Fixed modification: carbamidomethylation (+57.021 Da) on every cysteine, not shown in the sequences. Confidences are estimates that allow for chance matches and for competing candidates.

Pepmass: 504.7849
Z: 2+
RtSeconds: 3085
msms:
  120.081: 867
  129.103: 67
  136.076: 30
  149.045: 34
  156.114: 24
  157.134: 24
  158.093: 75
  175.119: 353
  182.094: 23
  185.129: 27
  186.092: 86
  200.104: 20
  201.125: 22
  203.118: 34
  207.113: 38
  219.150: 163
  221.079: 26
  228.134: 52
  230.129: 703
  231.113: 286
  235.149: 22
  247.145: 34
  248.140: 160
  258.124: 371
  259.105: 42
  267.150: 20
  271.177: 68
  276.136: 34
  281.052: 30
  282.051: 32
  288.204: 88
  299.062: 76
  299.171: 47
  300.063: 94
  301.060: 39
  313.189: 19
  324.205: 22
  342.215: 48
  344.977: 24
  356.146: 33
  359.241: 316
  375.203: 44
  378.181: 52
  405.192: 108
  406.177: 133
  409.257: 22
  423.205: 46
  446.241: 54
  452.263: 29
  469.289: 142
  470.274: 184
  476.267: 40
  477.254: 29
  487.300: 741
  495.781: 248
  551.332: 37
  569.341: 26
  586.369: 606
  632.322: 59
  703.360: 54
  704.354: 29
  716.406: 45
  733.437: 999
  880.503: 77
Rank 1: QFFVQALR
Match probability: 0.99
Not ruled out: nothing close
Neutral mass: 1007.555 Da | Order not fixed by the main ion series: none
Peaks accounted for: F immonium 120.08; AL-CO internal 157.13; y1-NH3 158.09; y1 175.12; AL internal 185.13; QA internal 200.10; FV-CO internal 219.15; VQ internal 228.13; FV internal 247.15; a2 248.14; b2-H2O 258.12; b2-NH3 259.11; y2-NH3 271.18; b2 276.14; y2 288.20; VQA internal 299.17; QAL internal 313.19; y3-NH3 342.22; y3 359.24; FVQ internal 375.20; b3-H2O 405.19; b3-NH3 406.18; b3 423.21; FVQA internal 446.24; y4-H2O 469.29; y4-NH3 470.27; y4 487.30; parent-H2O(2+) 495.78; y5-NH3 569.34; y5 586.37; b5-H2O 632.32; b6-H2O 703.36; y6-NH3 716.41; y6 733.44; y7 880.50

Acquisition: Sample source (organism): Homo sapiens. Which fragmentation method? HCD.